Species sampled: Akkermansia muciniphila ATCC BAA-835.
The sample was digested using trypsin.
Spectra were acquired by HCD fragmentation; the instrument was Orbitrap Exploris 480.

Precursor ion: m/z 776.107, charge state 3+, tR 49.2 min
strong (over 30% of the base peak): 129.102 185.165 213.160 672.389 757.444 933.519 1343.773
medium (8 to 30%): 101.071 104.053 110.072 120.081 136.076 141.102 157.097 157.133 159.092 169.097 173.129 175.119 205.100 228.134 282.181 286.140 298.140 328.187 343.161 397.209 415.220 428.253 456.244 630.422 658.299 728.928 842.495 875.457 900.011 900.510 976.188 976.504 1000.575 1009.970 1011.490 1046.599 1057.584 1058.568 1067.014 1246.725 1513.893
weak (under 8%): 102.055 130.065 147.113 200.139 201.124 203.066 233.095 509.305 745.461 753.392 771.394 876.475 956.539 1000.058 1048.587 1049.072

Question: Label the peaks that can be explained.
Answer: {"y1 +R": 175.119, "y5": 630.422, "y6 +D": 745.461, "y8 +GM": 933.519, "y9 +I": 1046.599, "y11 +SL": 1246.725, "y12 +P": 1343.773, "y12^2+": 672.389, "y13^2+ +L": 728.928, "y14 +G": 1513.893, "y14^2+": 757.444, "y16^2+ +GL": 842.495, "y17^2+ +D": 900.011, "y18^2+ +L": 956.539, "y19^2+ +S": 1000.058, "y20^2+ +D": 1057.584, "b2 +LV": 213.160, "b3 +D": 328.187, "b4 +S": 415.220, "y20-H2O^2+": 1048.587, "y20-NH3^2+": 1049.072, "b4-H2O": 397.209, "a2": 185.165, "int SL-CO": 173.129, "int SL": 201.124, "int DS": 203.066, "int GLG": 228.134, "int LDG": 286.140, "int DGLG": 343.161, "immonium M": 104.053, "y17^2+ isotope": 900.510}

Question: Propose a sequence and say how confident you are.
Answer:
1. LVDSLDGLGLPSLIGMDKLTLR (99%)